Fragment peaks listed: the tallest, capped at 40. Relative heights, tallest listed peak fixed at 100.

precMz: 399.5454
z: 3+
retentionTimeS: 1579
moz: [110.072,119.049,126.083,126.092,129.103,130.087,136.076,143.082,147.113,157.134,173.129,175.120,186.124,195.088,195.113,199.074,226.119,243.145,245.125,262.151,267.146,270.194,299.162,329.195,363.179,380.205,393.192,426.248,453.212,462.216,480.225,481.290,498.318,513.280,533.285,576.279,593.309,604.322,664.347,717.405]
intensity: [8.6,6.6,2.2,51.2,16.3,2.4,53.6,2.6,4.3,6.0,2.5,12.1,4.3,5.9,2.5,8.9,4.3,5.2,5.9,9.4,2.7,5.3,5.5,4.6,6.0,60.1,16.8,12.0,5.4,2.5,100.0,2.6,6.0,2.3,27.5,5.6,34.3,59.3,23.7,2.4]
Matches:
1) HGPAK(ac)AISMSR (favoured, 65%)
2) (ac)-HGPAKAISMSR (outside chance, 35%)
Source protein: Tyrosine-protein phosphatase non-receptor type 14 (PTPN14, Q15678)
Location: 783-793
Observed mass: 1195.614 Da
Fragment annotation (top candidate):
ion	m/z
y1	175.12
y2	262.15
y3	393.19
y4	480.23
y5	593.31
y6	664.35
b2	195.09
b4	363.18
b5	533.29
b5 2+	267.15
b6	604.32
b7	717.41
y2-NH3	245.13
y4-H2O	462.22
y5-NH3	576.28
internal-GPA	226.12
imm(H)	110.07
imm(K(ac)-NH3)	126.09

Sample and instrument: Source species: Homo sapiens. Enzyme: trypsin. Ion dissociation was performed by HCD.